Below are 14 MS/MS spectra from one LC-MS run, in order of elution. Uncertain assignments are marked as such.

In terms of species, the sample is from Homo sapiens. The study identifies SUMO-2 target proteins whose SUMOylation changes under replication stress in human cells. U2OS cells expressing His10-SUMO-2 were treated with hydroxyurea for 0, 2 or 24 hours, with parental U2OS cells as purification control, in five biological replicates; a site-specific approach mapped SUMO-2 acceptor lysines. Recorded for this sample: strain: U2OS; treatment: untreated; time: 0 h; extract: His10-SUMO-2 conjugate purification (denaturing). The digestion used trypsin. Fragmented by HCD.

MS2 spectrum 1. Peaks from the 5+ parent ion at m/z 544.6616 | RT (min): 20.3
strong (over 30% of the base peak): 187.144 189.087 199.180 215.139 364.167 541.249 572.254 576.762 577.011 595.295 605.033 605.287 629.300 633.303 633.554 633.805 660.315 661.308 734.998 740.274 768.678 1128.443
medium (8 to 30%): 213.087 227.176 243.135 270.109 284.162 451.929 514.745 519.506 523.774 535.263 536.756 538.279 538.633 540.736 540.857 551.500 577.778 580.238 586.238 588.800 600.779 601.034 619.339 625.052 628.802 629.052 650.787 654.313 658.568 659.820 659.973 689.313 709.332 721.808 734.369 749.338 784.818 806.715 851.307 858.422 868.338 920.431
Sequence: STLITHQRTHTGEKPYQC(cam)SEC(cam)GK selected as M+1 (prob. 0.90)
Monoisotopic mass: 2717.2650 Da
Bonds covered: 10 of 22
What each peak is: 364.17 is y3, 580.24 is y5, 740.27 is y6, 868.34 is y7, 1128.44 is y9, 721.81 is y12(2+), 689.31 is y17(3+), 735.00 is y18(3+), 768.68 is y19(3+), 189.09 is b2, 851.31 is y7-NH3, 284.16 is b3-H2O, 540.86 is prec-H2O(5+)

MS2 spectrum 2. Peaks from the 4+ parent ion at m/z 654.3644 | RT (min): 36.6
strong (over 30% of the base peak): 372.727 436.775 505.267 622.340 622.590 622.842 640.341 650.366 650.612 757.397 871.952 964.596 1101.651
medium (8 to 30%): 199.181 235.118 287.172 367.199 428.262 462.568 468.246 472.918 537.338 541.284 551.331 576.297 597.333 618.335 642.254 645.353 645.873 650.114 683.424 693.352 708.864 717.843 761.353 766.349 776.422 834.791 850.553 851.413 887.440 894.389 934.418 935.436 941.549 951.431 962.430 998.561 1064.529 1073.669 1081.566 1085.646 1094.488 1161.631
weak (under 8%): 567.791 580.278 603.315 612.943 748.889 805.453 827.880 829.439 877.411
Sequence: LSALRPIVNHPHYEDAGLRARTK (prob. 0.90)
Monoisotopic mass: 2613.4252 Da
Bonds covered: 6 of 22
What each peak is: 436.78 is y8(2+), 640.34 is y11(2+), 708.86 is y12(2+), 472.92 is y12(3+), 757.40 is y13(2+), 505.27 is y13(3+), 850.55 is b8, 964.60 is b9, 1101.65 is b10, 551.33 is b10(2+), 871.95 is b15(2+), 428.26 is y8-NH3(2+), 748.89 is y13-NH3(2+), 650.11 is prec-NH3(4+), 235.12 is internal-HP, 642.25 is internal-PHYED, 650.37 is prec-NH3(4+) 13C, 650.61 is prec-NH3(4+) 13C2

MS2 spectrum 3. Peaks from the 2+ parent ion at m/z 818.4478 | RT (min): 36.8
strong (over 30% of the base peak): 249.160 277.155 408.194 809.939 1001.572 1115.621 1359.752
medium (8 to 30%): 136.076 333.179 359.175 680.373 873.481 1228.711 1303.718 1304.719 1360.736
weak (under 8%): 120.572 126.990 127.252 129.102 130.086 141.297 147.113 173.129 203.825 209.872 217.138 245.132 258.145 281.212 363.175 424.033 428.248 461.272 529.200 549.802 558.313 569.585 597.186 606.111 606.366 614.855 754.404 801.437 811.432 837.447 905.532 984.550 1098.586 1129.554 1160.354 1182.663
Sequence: YIMLNPSSRIKGEK (prob. 0.99)
Monoisotopic mass: 1634.8814 Da
Bonds covered: 8 of 13
What each peak is: 147.11 is y1, 333.18 is y3, 461.27 is y4, 1001.57 is y9, 1115.62 is y10, 558.31 is y10(2+), 1228.71 is y11, 614.86 is y11(2+), 1359.75 is y12, 680.37 is y12(2+), 277.16 is b2, 408.19 is b3, 1303.72 is b11, 1360.74 is b12, 129.10 is y1-H2O, 130.09 is y1-NH3, 258.15 is y2-H2O, 984.55 is y9-NH3, 1098.59 is y10-NH3, 549.80 is y10-NH3(2+), 249.16 is a2, 809.94 is prec-NH3(2+), 217.14 is internal-IM-CO, 245.13 is internal-IM, 359.18 is internal-MLN, 428.25 is internal-IKGE, 136.08 is Y immonium, 1304.72 is b11 13C

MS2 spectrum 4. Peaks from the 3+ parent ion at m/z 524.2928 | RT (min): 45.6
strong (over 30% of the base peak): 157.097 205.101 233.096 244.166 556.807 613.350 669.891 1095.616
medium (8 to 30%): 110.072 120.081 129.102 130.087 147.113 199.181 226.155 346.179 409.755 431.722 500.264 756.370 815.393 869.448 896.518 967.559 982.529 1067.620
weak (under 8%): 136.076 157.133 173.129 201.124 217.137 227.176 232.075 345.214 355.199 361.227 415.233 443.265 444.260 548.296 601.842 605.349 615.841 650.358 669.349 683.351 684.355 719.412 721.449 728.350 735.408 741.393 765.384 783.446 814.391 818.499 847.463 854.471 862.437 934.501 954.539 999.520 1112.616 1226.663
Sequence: TMLLLSRSPEAQPK (prob. 0.99)
Monoisotopic mass: 1569.8549 Da
Bonds covered: 8 of 13
What each peak is: 147.11 is y1, 244.17 is y2, 443.27 is y4, 999.52 is y9, 500.26 is y9(2+), 1112.62 is y10, 556.81 is y10(2+), 613.35 is y11(2+), 669.89 is y12(2+), 735.41 is y13(2+), 233.10 is b2, 346.18 is b3, 129.10 is y1-H2O, 130.09 is y1-NH3, 226.16 is y2-H2O, 355.20 is y3-NH3, 548.30 is y10-NH3(2+), 982.53 is b9-NH3, 205.10 is a2, 173.13 is internal-LS-CO, 199.18 is internal-LL-CO, 201.12 is internal-LS, 227.18 is internal-LL, 444.26 is internal-LSRS

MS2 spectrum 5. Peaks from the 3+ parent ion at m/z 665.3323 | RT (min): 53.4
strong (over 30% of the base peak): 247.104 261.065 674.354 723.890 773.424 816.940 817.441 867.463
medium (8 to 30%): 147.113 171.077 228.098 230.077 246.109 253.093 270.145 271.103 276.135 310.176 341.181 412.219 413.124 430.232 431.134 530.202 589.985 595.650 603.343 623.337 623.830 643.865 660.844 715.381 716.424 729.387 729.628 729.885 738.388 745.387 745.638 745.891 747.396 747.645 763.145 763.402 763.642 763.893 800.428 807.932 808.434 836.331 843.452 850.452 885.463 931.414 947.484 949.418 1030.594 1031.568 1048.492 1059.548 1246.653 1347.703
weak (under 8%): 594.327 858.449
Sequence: (carb)-GC(cam)TSVVTSESNIIRHYK (prob. 0.99)
Monoisotopic mass: 1992.9687 Da
Bonds covered: 11 of 16
What each peak is: 147.11 is y1, 310.18 is y2, 603.34 is y4, 716.42 is y5, 1246.65 is y10, 623.83 is y10(2+), 1347.70 is y11, 674.35 is y11(2+), 723.89 is y12(2+), 773.42 is y13(2+), 816.94 is y14(2+), 867.46 is y15(2+), 947.48 is y16(2+), 261.07 is b2, 715.38 is y12-NH3(2+), 807.93 is y14-H2O(2+), 808.43 is y14-NH3(2+), 858.45 is y15-H2O(2+), 431.13 is b4-H2O, 530.20 is b5-H2O, 817.44 is y14(2+) 13C

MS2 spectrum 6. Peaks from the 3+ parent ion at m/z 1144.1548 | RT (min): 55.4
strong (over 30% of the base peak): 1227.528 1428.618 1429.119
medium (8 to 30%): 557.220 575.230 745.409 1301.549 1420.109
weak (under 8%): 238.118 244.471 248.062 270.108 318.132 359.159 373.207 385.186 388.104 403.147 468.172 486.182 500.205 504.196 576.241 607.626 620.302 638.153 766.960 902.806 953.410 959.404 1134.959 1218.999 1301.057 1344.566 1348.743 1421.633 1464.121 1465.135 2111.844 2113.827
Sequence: ADTDTAPASFPAPGC(cam)C(cam)ENC(cam)GISFSGDGTQRQR (prob. 0.60)
What each peak is: 745.41 is y6, 373.21 is y6(2+), 1227.53 is y22(2+), 1301.06 is y23(2+), 1344.57 is y24(2+), 1428.62 is y26(2+), 1464.12 is y27(2+), 403.15 is b4, 504.20 is b5, 575.23 is b6, 1134.96 is y20-NH3(2+), 1219.00 is y22-NH3(2+), 1420.11 is y26-NH3(2+), 270.11 is b3-H2O, 486.18 is b5-H2O, 557.22 is b6-H2O, 959.40 is b10-H2O, 318.13 is internal-TDT, 1429.12 is y26(2+) 13C

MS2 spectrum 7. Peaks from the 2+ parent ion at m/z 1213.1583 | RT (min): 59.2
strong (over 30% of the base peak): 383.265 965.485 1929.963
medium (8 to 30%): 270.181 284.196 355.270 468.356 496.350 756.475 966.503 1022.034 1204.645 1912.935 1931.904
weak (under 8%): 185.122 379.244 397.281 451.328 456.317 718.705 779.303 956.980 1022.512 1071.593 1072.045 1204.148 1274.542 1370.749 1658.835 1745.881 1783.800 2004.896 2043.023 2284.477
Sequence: LGLVIPSSGSGSGNQSIDRSGPLVK (prob. 0.90)
Monoisotopic mass: 2424.2973 Da
Bonds covered: 9 of 24
What each peak is: 456.32 is y4, 756.48 is y7, 1370.75 is y13, 1658.84 is y17, 1745.88 is y18, 1929.96 is y20, 965.49 is y20(2+), 2043.02 is y21, 1022.03 is y21(2+), 284.20 is b3, 383.27 is b4, 496.35 is b5, 956.98 is b20(2+), 355.27 is a4, 468.36 is a5, 1204.15 is prec-H2O(2+), 1204.65 is prec-NH3(2+), 270.18 is internal-GLV

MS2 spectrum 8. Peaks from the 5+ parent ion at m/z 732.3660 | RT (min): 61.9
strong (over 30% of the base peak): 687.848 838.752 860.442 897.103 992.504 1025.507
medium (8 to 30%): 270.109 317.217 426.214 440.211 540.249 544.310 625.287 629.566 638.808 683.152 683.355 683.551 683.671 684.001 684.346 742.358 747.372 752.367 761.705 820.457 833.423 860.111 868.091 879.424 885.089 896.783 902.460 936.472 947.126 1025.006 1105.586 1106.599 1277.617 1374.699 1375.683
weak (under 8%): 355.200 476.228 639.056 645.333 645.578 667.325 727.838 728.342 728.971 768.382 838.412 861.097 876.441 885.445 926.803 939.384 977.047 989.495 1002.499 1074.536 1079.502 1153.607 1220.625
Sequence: MDERPIHAEPQYPVRSAAPHPGDIGDFINEGLK selected as M+1 (prob. 0.90)
Monoisotopic mass: 3655.7842 Da
Bonds covered: 12 of 32
What each peak is: 317.22 is y3, 820.46 is y7, 992.50 is y9, 1105.59 is y10, 1220.63 is y11, 1277.62 is y12, 1374.70 is y13, 687.85 is y13(2+), 860.11 is y24(3+), 926.80 is y26(3+), 742.36 is b6, 879.42 is b7, 440.21 is b7(2+), 1079.50 is b9, 540.25 is b9(2+), 989.50 is b17(2+), 1025.01 is b18(2+), 683.67 is b18(3+), 761.71 is b20(3+), 747.37 is y14-H2O(2+), 270.11 is internal-PGD, 645.33 is internal-PIHAEP, 684.00 is b18(3+) 13C, 860.44 is y24(3+) 13C, 1025.51 is b18(2+) 13C

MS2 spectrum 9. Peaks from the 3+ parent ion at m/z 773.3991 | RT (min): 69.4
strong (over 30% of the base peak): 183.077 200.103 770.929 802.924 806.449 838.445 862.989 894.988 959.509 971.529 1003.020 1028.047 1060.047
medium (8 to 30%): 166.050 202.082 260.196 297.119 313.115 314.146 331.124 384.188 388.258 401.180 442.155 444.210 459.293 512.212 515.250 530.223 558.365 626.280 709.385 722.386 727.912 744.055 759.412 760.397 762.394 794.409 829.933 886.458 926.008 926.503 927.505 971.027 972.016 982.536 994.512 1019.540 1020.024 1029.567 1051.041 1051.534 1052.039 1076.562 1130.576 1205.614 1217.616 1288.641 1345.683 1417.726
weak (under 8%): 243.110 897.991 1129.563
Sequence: AQNSELASTANM(ox)LREQVAQLK (prob. 0.99)
Monoisotopic mass: 2317.1696 Da
Bonds covered: 11 of 20
What each peak is: 260.20 is y2, 388.26 is y3, 459.29 is y4, 558.37 is y5, 759.41 is y13(2+), 802.92 is y14(2+), 838.45 is y15(2+), 894.99 is y16(2+), 959.51 is y17(2+), 1003.02 is y18(2+), 1060.05 is y19(2+), 200.10 is b2, 314.15 is b3, 401.18 is b4, 530.22 is b5, 770.93 is y14-CH4SO(2+), 794.41 is y14-NH3(2+), 806.45 is y15-CH4SO(2+), 829.93 is y15-NH3(2+), 862.99 is y16-CH4SO(2+), 927.51 is y17-CH4SO(2+), 971.03 is y18-CH4SO(2+), 994.51 is y18-NH3(2+), 1028.05 is y19-CH4SO(2+), 1051.04 is y19-H2O(2+), 1051.53 is y19-NH3(2+), 183.08 is b2-NH3, 297.12 is b3-NH3, 512.21 is b5-H2O, 626.28 is b6-NH3, 202.08 is internal-NS, 243.11 is internal-QN, 313.12 is internal-NSE-H2O, 331.12 is internal-NSE, 444.21 is internal-NSEL, 971.53 is y18-CH4SO(2+) 13C, 1052.04 is y19-NH3(2+) 13C

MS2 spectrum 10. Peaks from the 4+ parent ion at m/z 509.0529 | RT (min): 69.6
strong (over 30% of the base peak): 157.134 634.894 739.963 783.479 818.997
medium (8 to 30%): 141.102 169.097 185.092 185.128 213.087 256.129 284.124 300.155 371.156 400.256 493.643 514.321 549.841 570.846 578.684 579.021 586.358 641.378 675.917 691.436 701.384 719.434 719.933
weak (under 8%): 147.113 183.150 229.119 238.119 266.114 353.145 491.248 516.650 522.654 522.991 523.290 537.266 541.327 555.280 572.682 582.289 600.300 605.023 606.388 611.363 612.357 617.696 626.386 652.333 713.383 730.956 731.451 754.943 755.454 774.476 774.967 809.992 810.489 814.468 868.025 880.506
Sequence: ALDPASPLGLALAARERALK (prob. 0.99)
Monoisotopic mass: 2032.1793 Da
Bonds covered: 11 of 19
What each peak is: 147.11 is y1, 514.32 is y9(2+), 549.84 is y10(2+), 606.39 is y11(2+), 634.89 is y12(2+), 691.44 is y13(2+), 739.96 is y14(2+), 493.64 is y14(3+), 783.48 is y15(2+), 522.65 is y15(3+), 819.00 is y16(2+), 578.68 is y17(3+), 185.13 is b2, 300.16 is b3, 555.28 is b6, 652.33 is b7, 755.45 is y6-NH3, 541.33 is y10-NH3(2+), 626.39 is y12-NH3(2+), 730.96 is y14-H2O(2+), 731.45 is y14-NH3(2+), 774.48 is y15-H2O(2+), 774.97 is y15-NH3(2+), 809.99 is y16-H2O(2+), 810.49 is y16-NH3(2+), 537.27 is b6-H2O, 157.13 is a2, 141.10 is internal-PA-CO, 169.10 is internal-PA, 185.09 is internal-SP, 213.09 is internal-DP, 229.12 is internal-LD, 238.12 is internal-PAS-H2O, 256.13 is internal-PAS, 284.12 is internal-DPA, 371.16 is internal-DPAS, 523.29 is internal-PASPLG, 522.99 is y15(3+) 13C, 579.02 is y17(3+) 13C

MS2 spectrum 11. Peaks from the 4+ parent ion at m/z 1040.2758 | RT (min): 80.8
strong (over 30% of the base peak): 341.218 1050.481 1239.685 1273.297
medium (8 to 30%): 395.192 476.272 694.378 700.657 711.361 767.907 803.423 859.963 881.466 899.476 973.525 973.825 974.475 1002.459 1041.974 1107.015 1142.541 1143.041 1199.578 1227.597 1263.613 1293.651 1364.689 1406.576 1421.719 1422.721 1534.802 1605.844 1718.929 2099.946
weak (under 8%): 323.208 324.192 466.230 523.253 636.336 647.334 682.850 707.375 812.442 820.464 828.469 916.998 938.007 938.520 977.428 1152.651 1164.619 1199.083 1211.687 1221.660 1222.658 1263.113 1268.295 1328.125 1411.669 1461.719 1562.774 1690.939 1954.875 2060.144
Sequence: NLLPAYRPNLSPPAEAGLALPPTGYRC(cam)LEC(cam)GDAFSLEK (prob. 0.90)
Monoisotopic mass: 4157.0714 Da
Bonds covered: 13 of 37
What each peak is: 476.27 is y4, 694.38 is y6, 2099.95 is y18, 1050.48 is y18(2+), 700.66 is y18(3+), 1107.02 is y19(2+), 1142.54 is y20(2+), 1199.08 is y21(2+), 1227.60 is y22(2+), 1263.11 is y23(2+), 1411.67 is y26(2+), 1273.30 is y35(3+), 341.22 is b3, 828.47 is b7, 1152.65 is b10, 1239.69 is b11, 881.47 is b17(2+), 938.01 is b18(2+), 973.53 is b19(2+), 1041.97 is y18-NH3(2+), 323.21 is b3-H2O, 324.19 is b3-NH3, 1221.66 is b11-H2O, 1222.66 is b11-NH3, 1211.69 is a11, 395.19 is internal-PPAE, 466.23 is internal-PPAEA, 523.25 is internal-PPAEAG, 1143.04 is y20(2+) 13C, 1199.58 is y21(2+) 13C, 1263.61 is y23(2+) 13C

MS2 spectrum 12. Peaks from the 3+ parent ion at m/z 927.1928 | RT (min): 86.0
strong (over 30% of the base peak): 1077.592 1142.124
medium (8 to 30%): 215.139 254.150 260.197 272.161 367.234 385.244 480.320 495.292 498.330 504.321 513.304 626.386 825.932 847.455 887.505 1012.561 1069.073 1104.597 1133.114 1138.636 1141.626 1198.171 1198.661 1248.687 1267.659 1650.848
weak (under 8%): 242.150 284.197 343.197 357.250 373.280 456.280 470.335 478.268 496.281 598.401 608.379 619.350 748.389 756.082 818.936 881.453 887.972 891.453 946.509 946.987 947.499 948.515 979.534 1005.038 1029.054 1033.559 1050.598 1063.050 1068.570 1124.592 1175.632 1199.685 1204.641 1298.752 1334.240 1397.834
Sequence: IGITLQPVALHRNVYASVVEDMILK (prob. 0.99)
Monoisotopic mass: 2778.5466 Da
Bonds covered: 16 of 24
What each peak is: 260.20 is y2, 373.28 is y3, 504.32 is y4, 619.35 is y5, 748.39 is y6, 847.46 is y7, 1033.56 is y9, 1104.60 is y10, 1267.66 is y11, 818.94 is y14(2+), 979.53 is y17(2+), 1029.05 is y18(2+), 1077.59 is y19(2+), 1141.63 is y20(2+), 1198.17 is y21(2+), 1248.69 is y22(2+), 284.20 is b3, 385.24 is b4, 498.33 is b5, 626.39 is b6, 1138.64 is b21(2+), 1068.57 is y19-H2O(2+), 1069.07 is y19-NH3(2+), 1133.11 is y20-NH3(2+), 367.23 is b4-H2O, 480.32 is b5-H2O, 608.38 is b6-H2O, 357.25 is a4, 470.34 is a5, 215.14 is internal-IT, 242.15 is internal-LQ, 254.15 is internal-GIT-H2O, 272.16 is internal-GIT, 343.20 is internal-TLQ, 456.28 is internal-ITLQ, 1142.12 is y20(2+) 13C

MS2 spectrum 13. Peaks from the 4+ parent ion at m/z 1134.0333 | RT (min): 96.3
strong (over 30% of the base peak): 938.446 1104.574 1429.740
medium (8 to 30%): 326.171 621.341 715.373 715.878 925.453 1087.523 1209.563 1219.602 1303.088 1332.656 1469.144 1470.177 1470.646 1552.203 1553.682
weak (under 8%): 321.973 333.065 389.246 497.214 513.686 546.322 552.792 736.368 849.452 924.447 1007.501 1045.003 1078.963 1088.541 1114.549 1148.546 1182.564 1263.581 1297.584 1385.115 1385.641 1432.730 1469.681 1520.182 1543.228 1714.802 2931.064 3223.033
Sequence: QRNDVFYLQPERSC(cam)VPNSPMWYSTFPIDPGTLDTMLTR selected as M+1 (prob. 0.30); QRN(deam)DVFYLQPERSC(cam)VPNSPMWYSTFPIDPGTLDTMLTR (prob. 0.15); QRNDVFYLQ(deam)PERSC(cam)VPNSPMWYSTFPIDPGTLDTMLTR (prob. 0.10)
What each peak is, taking the likeliest candidate: 621.34 is y5, 736.37 is y6, 849.45 is y7, 1104.57 is y10, 552.79 is y10(2+), 1219.60 is y11, 1429.74 is y13, 715.37 is y13(2+), 1552.20 is b25(2+), 1714.80 is b28(2+), 1263.58 is y22-NH3(2+), 497.21 is b4-NH3, 938.45 is b15-NH3(2+), 1469.68 is b24-H2O(2+), 1470.18 is b24-NH3(2+), 326.17 is internal-PID, 715.88 is y13(2+) 13C

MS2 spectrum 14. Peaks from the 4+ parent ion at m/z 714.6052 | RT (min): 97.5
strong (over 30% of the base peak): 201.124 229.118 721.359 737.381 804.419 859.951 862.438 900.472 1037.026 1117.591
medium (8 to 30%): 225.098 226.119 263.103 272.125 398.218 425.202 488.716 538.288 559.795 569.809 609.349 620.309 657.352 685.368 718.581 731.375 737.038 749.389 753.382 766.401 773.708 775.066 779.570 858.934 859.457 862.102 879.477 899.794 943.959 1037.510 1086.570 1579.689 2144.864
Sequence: (carb)-DLDFLHSVFQDQHLHTLLDLYDK (prob. 0.90)
Monoisotopic mass: 2854.3926 Da
Bonds covered: 8 of 22
What each peak is: 425.20 is y3, 538.29 is y4, 766.40 is y6, 879.48 is y7, 1117.59 is y9, 737.04 is y18(3+), 862.10 is y21(3+), 899.79 is y22(3+), 272.13 is b2